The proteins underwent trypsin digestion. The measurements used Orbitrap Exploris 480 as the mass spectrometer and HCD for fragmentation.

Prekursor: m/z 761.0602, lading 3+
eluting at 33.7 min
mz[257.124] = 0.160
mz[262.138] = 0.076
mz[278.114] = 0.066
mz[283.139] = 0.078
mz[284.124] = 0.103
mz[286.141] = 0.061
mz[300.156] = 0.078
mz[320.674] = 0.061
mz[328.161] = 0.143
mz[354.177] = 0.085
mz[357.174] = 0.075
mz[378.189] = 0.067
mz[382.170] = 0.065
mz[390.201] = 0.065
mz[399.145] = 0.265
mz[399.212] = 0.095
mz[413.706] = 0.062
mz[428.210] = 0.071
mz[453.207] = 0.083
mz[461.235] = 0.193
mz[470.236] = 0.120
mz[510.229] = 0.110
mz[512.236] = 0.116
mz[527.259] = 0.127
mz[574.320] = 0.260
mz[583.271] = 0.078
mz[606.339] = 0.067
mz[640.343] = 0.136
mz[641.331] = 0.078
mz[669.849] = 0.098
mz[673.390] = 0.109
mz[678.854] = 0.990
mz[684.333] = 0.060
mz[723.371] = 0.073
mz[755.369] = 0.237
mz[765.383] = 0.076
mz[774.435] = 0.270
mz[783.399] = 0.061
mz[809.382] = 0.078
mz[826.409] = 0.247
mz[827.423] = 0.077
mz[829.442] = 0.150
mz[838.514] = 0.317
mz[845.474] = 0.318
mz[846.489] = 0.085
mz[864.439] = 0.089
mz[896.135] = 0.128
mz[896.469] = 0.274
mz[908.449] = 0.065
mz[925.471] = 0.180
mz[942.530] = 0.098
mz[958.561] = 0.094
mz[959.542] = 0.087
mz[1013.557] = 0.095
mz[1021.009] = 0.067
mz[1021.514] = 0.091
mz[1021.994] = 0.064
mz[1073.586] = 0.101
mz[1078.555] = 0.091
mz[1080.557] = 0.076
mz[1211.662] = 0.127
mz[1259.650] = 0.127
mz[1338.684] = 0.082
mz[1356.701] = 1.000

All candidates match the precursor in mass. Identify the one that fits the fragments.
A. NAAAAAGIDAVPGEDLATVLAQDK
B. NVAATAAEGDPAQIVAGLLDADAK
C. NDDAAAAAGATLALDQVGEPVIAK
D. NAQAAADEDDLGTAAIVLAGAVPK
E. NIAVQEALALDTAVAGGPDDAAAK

Candidate A: NAAAAAGIDAVPGEDLATVLAQDK. b and y ions that find a matching peak: 20 for A, 0 for B, 0 for C, 1 for D and 0 for E.

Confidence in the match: very high
Marked peaks: b3 (257.124); y2 (262.138); internal-PGE (284.124); internal-GID (286.141); b4 (328.161); b5-NH3 (382.170); y3 (390.201); b6-NH3 (453.207); y4 (461.235); b6 (470.236); b7-NH3 (510.229); internal-PGEDL (512.236); b7 (527.259); y5 (574.320); internal-PGEDLA (583.271); b8 (640.343); y13-H2O++ (669.849); y6 (673.390); y13++ (678.854); b9 (755.369); y7 (774.435); b10-NH3 (809.382); b10 (826.409); y8 (845.474); b11-NH3 (908.449); b11 (925.471); y9 (958.561); y10 (1073.586); y12 (1259.650); y13-H2O (1338.684); y13 (1356.701)
Looks chimeric with: ALDENSPDINPTALYTYAAIK (3+), giving b3 (300.156); y7 (829.442); y8 (942.530); y11 (1211.662)